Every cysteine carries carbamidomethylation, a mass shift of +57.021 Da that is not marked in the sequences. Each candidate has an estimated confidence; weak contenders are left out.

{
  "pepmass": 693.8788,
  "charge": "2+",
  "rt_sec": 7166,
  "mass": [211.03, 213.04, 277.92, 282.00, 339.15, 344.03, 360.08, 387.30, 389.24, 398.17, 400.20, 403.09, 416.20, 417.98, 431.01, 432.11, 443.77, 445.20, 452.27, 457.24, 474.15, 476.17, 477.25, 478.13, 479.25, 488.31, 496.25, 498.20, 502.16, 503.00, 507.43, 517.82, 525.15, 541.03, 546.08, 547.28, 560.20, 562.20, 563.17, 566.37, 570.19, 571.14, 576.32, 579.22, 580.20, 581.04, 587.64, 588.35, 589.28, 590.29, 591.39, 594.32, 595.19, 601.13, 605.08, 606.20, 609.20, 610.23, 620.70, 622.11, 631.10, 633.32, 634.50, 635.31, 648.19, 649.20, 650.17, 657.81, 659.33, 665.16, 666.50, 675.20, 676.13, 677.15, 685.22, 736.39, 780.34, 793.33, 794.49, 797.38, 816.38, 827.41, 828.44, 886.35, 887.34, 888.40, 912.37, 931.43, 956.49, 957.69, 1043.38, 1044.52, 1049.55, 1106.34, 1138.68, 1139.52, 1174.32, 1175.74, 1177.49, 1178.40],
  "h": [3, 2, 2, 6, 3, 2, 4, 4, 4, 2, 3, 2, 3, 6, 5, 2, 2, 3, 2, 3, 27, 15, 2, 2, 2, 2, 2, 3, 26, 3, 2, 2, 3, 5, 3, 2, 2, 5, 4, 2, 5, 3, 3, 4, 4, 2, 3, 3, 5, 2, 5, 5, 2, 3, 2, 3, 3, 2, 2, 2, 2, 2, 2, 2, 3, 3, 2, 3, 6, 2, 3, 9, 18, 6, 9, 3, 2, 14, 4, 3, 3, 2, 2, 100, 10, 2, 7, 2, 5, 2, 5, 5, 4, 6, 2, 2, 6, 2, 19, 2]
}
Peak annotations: [(387.30, "y3"), (488.31, "y4"), (589.28, "y5"), (736.39, "y6"), (793.33, "y7"), (956.49, "y8"), (1043.38, "y9"), (431.01, "b4"), (594.32, "b5"), (576.32, "b5-H2O"), (633.32, "b6-H2O"), (403.09, "a4"), (432.11, "b4+i"), (590.29, "y5+i"), (595.19, "b5+i"), (794.49, "y7+i")]
Best hit: VLMSYGFTTIVR (confidence 90%)
Calculated mass: 1385.7377 Da | Mass error: +3.8 ppm | Backbone bonds with an ion: 7 of 11 | Taxon: Escherichia coli

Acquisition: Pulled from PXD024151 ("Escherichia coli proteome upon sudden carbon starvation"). The sample was prepared from Escherichia coli. Experimental condition: material: cells. Digested with trypsin. The measurements used LTQ Orbitrap Elite as the mass spectrometer and CID for fragmentation. Expect fragment mass errors of up to 0.5 m/z.